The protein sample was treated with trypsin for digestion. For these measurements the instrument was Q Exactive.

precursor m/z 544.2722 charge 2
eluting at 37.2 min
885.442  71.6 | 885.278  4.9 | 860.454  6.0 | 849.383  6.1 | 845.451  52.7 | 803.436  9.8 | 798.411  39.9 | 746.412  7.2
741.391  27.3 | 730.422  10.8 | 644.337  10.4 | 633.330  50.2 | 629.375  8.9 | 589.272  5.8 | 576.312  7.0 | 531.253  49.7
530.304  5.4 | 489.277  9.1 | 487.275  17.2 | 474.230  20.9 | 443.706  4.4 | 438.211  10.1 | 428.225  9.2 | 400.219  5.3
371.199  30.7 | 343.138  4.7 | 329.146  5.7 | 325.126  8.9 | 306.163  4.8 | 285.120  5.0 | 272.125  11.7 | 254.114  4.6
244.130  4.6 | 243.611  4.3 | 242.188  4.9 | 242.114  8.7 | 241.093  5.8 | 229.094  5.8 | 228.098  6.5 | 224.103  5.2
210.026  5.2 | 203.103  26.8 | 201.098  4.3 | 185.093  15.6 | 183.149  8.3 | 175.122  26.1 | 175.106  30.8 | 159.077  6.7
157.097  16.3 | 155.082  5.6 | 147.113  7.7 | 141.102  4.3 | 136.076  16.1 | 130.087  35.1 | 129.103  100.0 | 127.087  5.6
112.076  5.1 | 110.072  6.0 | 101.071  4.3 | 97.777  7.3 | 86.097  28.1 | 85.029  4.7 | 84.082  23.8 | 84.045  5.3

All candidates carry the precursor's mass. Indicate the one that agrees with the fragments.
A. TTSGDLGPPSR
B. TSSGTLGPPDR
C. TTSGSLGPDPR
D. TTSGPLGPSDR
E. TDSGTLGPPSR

TTSGPLGPSDR (D). Ion types: b and y; matched: 6 for A, 2 for B, 6 for C, 8 for D and 1 for E.

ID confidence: 99%
Labelled peaks:
imm. L/I 86.097
internal GP-CO 127.087
internal GP 155.082
a2 175.106
y1 175.122
b2-H2O 185.093
b2 203.103
internal SGP-H2O 224.103
internal SGP 242.114
b3-H2O 272.125
b4-H2O 329.146
y7 2+ 371.199
y4 474.230
y5 531.253
y6 644.337
y7 741.391
y9 885.442